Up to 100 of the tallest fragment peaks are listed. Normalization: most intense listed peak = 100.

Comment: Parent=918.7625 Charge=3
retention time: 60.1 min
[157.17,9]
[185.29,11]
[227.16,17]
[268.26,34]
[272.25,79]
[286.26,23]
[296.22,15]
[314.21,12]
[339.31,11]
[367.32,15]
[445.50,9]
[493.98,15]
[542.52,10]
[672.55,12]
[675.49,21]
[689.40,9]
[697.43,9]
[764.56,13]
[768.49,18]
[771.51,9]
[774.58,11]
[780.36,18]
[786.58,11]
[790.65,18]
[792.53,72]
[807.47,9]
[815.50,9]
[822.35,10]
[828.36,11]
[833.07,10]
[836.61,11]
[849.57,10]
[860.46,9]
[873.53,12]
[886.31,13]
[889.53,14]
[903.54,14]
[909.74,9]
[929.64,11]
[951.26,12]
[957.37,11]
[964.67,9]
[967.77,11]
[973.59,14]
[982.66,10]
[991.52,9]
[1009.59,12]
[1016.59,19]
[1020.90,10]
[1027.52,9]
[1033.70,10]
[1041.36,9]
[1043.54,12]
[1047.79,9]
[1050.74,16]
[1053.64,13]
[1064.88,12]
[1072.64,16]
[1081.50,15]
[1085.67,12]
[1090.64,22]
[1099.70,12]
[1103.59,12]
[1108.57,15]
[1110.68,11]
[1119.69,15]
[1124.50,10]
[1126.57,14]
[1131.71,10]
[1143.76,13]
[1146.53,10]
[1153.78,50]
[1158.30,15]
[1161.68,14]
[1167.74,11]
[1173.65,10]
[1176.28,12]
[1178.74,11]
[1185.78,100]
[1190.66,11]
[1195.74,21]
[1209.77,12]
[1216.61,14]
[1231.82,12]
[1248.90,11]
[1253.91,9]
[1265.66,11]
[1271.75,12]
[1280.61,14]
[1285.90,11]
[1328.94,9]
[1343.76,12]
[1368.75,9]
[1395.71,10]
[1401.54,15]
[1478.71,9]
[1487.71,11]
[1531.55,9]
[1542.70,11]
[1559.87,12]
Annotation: 272.25: y2+ +PR | 689.40: y6+ | 1081.50: y9+ +NMM[Oxidation] | 1209.77: y10+ +K | 1280.61: y11+ +A | 1395.71: y12+ +D | 1542.70: y13+ +F | 1072.64: y18++ | 1185.78: y20++ +PE | 1285.90: y22++ +TV | 185.29: b2+ +AL | 286.26: b3+ +T | 1033.70: b18++ | 268.26: b3-H2O+ | 367.32: b4-H2O+ | 807.47: b8-H2O+ | 157.17: a2+ or y1-H2O+
Call: ALTVPELTQQMFDAKNMM[Oxidation]AAC[Carbamidomethyl]DPR
Posterior probability: 80%
Other contenders: ALTVPELTQQMFDAKNM[Oxidation]MAAC[Carbamidomethyl]DPR (10%); ALTVPELTQQMFDSKNMMAAC[Carbamidomethyl]DPR (5%)
Neutral mass: 2753.266 Da

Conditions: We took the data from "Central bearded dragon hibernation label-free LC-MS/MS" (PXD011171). Sampled organism(s): Pogona vitticeps. enzyme=trypsin. Instrument = Orbitrap Fusion Lumos. Fragment masses are of low resolution, good to about 0.5 m/z.